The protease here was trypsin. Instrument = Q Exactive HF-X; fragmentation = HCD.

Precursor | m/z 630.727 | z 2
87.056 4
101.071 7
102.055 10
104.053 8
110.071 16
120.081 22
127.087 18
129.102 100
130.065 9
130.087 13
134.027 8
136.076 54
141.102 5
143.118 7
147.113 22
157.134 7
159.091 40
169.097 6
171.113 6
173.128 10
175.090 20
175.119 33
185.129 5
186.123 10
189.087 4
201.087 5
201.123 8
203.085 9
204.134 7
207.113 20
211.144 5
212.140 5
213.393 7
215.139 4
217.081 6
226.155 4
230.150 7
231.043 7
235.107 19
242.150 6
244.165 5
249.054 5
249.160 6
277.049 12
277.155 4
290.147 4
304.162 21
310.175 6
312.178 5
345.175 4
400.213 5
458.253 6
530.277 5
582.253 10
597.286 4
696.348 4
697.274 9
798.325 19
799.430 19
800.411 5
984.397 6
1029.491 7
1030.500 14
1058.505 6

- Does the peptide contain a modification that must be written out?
  Yes, carboxymethylation on C1.

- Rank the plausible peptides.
  C(cm)DWTDYDER
ID confidence: 99%
Next best: none found

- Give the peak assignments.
  y1 at 175.119; y2 at 304.162; y4 at 582.253; y5 at 697.274; y6 at 798.325; y7 at 984.397; b2 at 277.049; a1 at 134.027; a2 at 249.054; imm(E) at 102.055; imm(Y) at 136.076; imm(W) at 159.091

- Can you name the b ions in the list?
  b2.

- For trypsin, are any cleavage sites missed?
  None.

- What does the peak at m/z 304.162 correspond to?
  The peak at m/z 304.162 is assigned to y2, which represents the last 2 residues (ER), charge 1+.

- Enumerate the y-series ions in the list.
  y1, y2, y4, y5, y6 and y7.